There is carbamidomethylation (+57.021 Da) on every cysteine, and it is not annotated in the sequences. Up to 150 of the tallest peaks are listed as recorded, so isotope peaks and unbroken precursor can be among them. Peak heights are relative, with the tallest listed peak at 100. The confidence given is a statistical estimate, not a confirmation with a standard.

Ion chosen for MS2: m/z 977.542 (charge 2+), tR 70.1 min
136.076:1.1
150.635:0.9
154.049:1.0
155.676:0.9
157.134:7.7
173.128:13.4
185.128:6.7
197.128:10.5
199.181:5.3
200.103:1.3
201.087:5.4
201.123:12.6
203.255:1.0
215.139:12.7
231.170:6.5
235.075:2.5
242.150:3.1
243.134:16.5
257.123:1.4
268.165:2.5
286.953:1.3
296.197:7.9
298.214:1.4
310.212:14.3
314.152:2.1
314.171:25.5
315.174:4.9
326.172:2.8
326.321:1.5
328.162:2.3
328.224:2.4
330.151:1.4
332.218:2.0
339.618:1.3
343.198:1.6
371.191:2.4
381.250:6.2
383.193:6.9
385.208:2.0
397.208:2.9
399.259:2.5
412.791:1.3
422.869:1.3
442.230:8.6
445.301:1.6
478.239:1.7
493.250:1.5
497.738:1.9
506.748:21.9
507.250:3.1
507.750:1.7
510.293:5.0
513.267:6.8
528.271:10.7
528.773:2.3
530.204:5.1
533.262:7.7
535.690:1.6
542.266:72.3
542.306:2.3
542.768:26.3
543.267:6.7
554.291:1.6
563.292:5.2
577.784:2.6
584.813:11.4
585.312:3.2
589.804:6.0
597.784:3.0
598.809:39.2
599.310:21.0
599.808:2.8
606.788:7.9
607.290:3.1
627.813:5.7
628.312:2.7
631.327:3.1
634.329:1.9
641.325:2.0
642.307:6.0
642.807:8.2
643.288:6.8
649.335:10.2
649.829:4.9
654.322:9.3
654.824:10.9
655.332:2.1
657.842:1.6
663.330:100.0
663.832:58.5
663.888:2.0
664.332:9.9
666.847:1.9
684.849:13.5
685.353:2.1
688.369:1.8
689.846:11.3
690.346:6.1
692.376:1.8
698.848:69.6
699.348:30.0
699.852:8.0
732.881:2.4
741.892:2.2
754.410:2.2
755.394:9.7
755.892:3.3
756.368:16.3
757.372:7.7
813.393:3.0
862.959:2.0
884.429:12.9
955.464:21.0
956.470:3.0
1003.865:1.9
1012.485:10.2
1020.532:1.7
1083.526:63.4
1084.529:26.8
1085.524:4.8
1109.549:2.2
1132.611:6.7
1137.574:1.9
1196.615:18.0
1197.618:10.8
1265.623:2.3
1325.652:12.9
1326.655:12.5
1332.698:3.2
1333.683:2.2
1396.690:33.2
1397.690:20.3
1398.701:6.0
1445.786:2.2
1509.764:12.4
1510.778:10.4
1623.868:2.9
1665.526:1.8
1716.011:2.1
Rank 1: SM[Oxidation]TGHLLGAAGAIEAIITVL - 99%
Theoretical neutral mass: 1953.0605 Da; Bonds covered: 15 of 19; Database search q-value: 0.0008; Taxon: Acetivibrio thermocellus; Termini: one end was not made by the enzyme; Order taken from the database: S1-M2, T3-H5, V19-L20
Fragment ions:
b(14)++: 663.330
b(12)++: 542.266
b(15)++: 698.848
b(12): 1083.526
b(14)++ 13C: 663.832
b(13)++: 598.809
b(15): 1396.690
b(15)++ 13C: 699.348
b(12) 13C: 1084.529
b(12)++ 13C: 542.768
internal-AIE: 314.171
b(11)++: 506.748
b(10): 955.464
b(13)++ 13C: 599.310
b(15) 13C: 1397.690
b(13): 1196.615
internal-IE: 243.134
b(7): 756.368
internal-IIT-H2O: 310.212
internal-TV-CO: 173.128
b(14): 1325.652
b(9): 884.429
internal-IT: 215.139
internal-TV: 201.123
b(14) 13C: 1326.655
b(16): 1509.764
b(15)-H2O++: 689.846
b(14)-H2O++ 13C: 654.824
b(13) 13C: 1197.618
internal-IT-H2O: 197.128
b(16) 13C: 1510.778
b(11): 1012.485
b(14)++ 13C2: 664.332
b(16)++: 755.394
b(14)-H2O++: 654.322
b(15)++ 13C2: 699.852
b(12)-H2O++: 533.262
b(7) 13C: 757.372
internal-AI-CO: 157.134
b(6): 643.288
b(13)-CH4SO: 1132.611
internal-AI: 185.128
b(12)++ 13C2: 543.267
y(2): 231.170
b(15)-H2O++ 13C: 690.346
b(15) 13C2: 1398.701
b(13)-H2O++: 589.804
internal-EA: 201.087
b(5): 530.204
internal-AIE 13C: 315.174
b(12) 13C2: 1085.524
b(16)++ 13C: 755.892
b(15)-CH4SO: 1332.698
internal-LGA: 242.150
b(11)++ 13C: 507.250
b(10) 13C: 956.470
b(8): 813.393
b(13)++ 13C2: 599.808
internal-AIIT: 399.259
b(2): 235.075
internal-IIT: 328.224
internal-GAIE: 371.191
internal-AIEA: 385.208
y(3): 332.218
b(11)-H2O++: 497.738
b(7)-CH4SO: 692.376
b(10)++: 478.239
b(11)++ 13C2: 507.750
y(4): 445.301
internal-GAAG: 257.123
internal-AII: 298.214
internal-GAA: 200.103

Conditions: Conditions of this sample: organism: SEM1b microbial consortium (Ruminiclostridium thermocellum, Coprothermobacter proteolyticus, Methanothermobacter thermautotrophicus and others); material: cells from culture; medium: spruce cellulose medium; time: 38 h. Cleaved with trypsin. Which instrument and fragmentation? Q Exactive and HCD.